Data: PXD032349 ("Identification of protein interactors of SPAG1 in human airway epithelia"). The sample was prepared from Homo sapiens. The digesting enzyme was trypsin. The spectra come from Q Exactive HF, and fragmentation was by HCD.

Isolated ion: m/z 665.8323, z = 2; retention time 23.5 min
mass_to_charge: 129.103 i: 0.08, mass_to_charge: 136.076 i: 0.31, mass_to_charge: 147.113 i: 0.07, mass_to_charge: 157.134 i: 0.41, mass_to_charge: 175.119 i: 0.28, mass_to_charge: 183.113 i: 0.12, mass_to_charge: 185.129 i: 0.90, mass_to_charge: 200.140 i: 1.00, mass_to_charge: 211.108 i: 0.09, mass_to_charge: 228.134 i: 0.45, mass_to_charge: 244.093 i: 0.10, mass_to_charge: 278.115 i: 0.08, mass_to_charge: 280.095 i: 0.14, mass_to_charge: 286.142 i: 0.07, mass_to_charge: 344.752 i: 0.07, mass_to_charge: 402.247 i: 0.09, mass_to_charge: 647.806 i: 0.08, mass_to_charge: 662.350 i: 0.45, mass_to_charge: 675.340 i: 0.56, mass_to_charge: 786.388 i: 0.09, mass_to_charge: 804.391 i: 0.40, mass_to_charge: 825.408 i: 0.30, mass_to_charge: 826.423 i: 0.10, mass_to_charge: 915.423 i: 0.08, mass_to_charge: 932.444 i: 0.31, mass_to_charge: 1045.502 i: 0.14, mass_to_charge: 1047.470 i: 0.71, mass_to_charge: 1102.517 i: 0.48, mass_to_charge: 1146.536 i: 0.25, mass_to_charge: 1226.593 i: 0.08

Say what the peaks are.
a2 157.13
y1 175.12
b2 185.13
internal-QV-CO 200.14
internal-QV 228.13
internal-DQ 244.09
internal-AVD 286.14
y3 402.25
y6 675.34
y7 804.39
y8-NH3 915.42
y8 932.44
y9 1047.47
y10 1146.54

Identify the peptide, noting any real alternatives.
LAVDQESADQVR
Estimated confidence: high

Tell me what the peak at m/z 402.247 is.
For m/z 402.247, the assignment is y3: the last 3 residues (QVR), charge 1+.

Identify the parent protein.
Dynein axonemal heavy chain 6 (DNAH6, Q9C0G6), residues 2734 to 2745.